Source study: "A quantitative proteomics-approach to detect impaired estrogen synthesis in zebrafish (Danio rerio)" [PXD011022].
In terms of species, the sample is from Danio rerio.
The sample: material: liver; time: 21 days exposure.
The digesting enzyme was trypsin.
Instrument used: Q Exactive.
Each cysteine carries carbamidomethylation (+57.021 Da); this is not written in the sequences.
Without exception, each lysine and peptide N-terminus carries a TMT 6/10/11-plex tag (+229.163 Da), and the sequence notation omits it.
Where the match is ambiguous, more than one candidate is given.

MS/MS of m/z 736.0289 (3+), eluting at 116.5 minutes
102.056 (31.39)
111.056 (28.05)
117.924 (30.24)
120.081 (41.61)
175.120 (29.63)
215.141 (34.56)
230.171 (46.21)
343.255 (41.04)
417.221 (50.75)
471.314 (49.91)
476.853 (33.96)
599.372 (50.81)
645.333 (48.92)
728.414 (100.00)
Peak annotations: 102.056 = imm E, 175.120 = y1+, 215.141 = int TL, 230.171 = tag ion, 343.255 = b1+, 417.221 = y3+, 471.314 = b2+, 599.372 = b3+, 645.333 = y5+, 728.414 = b4+
Peptide: LQQELEDTLM[Oxidation]DLDNQR 0.90
Calculated monoisotopic mass: 2205.0786 Da; Error: -6.2 ppm; Share of listed intensity explained: 78%; Backbone bonds with an ion: 7 of 15; Organism: Danio rerio; Order taken from the database: L5-D11, L12-D13, N14-Q15